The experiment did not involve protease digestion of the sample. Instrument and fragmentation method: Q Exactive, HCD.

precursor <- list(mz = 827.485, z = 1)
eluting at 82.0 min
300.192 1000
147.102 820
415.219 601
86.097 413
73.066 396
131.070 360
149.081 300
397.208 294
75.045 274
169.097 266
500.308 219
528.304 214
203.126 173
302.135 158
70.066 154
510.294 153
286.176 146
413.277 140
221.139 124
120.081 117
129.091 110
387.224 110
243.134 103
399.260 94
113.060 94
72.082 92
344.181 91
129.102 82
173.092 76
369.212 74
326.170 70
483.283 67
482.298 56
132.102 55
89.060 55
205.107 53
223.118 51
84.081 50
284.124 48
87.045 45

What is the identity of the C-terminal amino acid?
Leucine or isoleucine, i.e. L/I.

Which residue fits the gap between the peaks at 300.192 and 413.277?
Here the gap is 113.085, a match for leucine or isoleucine (L/I) with its residue mass of 113.084.

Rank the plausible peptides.
IETALPAL (0.99)

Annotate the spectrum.
132.102 (y1 +L); 300.192 (y3 +PA); 413.277 (y4 +L); 243.134 (b2 +IE); 344.181 (b3 +T); 415.219 (b4 +A); 528.304 (b5 +L); 397.208 (b4-H2O); 510.294 (b5-H2O); 387.224 (a4); 500.308 (a5); 169.097 (internal-PA); 173.092 (internal-TA); 284.124 (internal-ETA-H2O); 286.176 (internal-TAL); 302.135 (internal-ETA); 70.066 (imm P); 86.097 (imm L/I)

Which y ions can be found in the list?
y1, y3 and y4.

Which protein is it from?
Mediator of RNA polymerase II transcription subunit 14 (MED14, O60244), residues 431 to 438.